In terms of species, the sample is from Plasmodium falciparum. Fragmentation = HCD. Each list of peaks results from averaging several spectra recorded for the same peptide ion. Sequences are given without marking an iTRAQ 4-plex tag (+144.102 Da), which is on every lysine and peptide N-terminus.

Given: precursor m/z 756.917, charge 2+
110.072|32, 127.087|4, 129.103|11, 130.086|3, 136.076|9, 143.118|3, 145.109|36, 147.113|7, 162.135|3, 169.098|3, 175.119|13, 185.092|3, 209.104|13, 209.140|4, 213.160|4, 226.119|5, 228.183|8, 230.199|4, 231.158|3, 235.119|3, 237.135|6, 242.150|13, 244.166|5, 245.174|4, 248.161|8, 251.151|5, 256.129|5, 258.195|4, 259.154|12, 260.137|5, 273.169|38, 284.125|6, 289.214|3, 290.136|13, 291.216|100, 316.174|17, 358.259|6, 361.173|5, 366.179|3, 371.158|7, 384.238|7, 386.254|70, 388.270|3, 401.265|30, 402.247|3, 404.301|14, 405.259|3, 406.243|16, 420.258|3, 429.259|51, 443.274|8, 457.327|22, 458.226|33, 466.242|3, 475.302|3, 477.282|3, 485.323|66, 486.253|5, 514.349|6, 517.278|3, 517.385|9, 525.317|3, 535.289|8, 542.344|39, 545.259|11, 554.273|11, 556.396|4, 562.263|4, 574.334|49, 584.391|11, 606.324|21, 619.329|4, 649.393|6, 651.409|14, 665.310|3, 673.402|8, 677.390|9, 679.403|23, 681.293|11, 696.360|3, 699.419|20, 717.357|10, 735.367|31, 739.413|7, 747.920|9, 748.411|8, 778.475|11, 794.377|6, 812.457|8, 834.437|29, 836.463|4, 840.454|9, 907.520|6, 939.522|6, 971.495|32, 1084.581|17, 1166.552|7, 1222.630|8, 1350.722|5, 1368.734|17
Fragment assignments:
* 291.216 = y1 +K
* 406.243 = y2 +D
* 535.289 = y3 +E
* 606.324 = y4 +A
* 735.367 = y5 +E
* 834.437 = y6 +V
* 971.495 = y7 +H
* 486.253 = y7(2+)
* 1084.581 = y8 +L
* 259.154 = b1 +N
* 316.174 = b2 +G
* 429.259 = b3 +I
* 542.344 = b4 +L
* 679.403 = b5 +H
* 778.475 = b6 +V
* 907.520 = b7 +E
* 1222.630 = b10 +AED
* 517.278 = y3-H2O
* 717.357 = y5-H2O
* 619.329 = y10-NH3(2+)
* 525.317 = b4-NH3
* 231.158 = a1
* 401.265 = a3
* 514.349 = a4
* 651.409 = a5
* 747.920 = p-H2O(2+)
* 748.411 = p-NH3(2+)
* 209.140 = int(HV-CO)
* 237.135 = int(HV)
* 251.151 = int(LH)
* 366.179 = int(HVE)
* 110.072 = H immonium
* 145.109 = cleaved tag
Peptide: NGILHVEAEDK
Certainty: 99%
Formula: C60[13C]6H109N17[15N]2O21; Calculated mass: 1511.8187 Da; Bond coverage: 10 of 10; Stretches of unproven order: none